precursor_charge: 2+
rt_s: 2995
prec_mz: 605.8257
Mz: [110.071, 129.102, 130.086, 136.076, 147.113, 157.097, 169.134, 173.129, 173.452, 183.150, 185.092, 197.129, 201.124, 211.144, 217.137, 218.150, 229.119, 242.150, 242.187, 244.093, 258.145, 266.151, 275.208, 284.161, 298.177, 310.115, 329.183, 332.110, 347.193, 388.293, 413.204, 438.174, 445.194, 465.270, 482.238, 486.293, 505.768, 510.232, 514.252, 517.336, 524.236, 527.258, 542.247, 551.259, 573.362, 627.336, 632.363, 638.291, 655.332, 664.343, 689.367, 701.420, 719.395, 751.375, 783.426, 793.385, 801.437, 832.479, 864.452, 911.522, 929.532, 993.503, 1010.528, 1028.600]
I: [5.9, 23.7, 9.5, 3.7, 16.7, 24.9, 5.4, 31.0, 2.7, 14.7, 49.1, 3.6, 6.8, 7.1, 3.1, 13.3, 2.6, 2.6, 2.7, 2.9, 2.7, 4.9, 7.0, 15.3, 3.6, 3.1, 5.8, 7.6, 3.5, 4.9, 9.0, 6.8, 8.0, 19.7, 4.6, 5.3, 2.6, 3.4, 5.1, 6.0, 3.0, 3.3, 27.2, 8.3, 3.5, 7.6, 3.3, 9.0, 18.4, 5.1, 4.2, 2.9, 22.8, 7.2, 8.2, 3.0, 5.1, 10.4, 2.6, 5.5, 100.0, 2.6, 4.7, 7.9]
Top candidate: SIN[+0.9840]GHQLIEAK [0.95]
PTMs: deamidation on N3
Molecular formula: C52H87N15O18
Calculated monoisotopic mass: 1209.6354 Da
Precursor error: +1.2 ppm
Bonds covered: 7 of 10
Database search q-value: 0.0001
Protein's organism: Fusobacterium nucleatum
Residues the ladder does not order: S1-I2, N3-H5
Peak annotations: imm H 110.071, y1-H2O+ 129.102, y1-NH3+ 130.086, y1+ 147.113, a2+ 173.129, b2+ 201.124, y2+ 218.150, internal N[+0.9840]GH 310.115, y3-H2O+ 329.183, y3+ 347.193, internal N[+0.9840]GHQ 438.174, a5+ 482.238, y9++ 505.768, b5+ 510.232, y5+ 573.362, b6+ 638.291, y6+ 701.420, b7+ 751.375, b8+ 864.452, b9+ 993.503, y9+ 1010.528

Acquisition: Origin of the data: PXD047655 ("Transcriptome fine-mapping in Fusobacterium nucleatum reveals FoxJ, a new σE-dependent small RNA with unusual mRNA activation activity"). The sample comes from Fusobacterium nucleatum subsp. nucleatum ATCC 23726. Sample conditions: strain: ATCC 23726; material: cells; genome: NZ_CP028109.1. The proteins underwent trypsin digestion. Acquired on Orbitrap Fusion with HCD.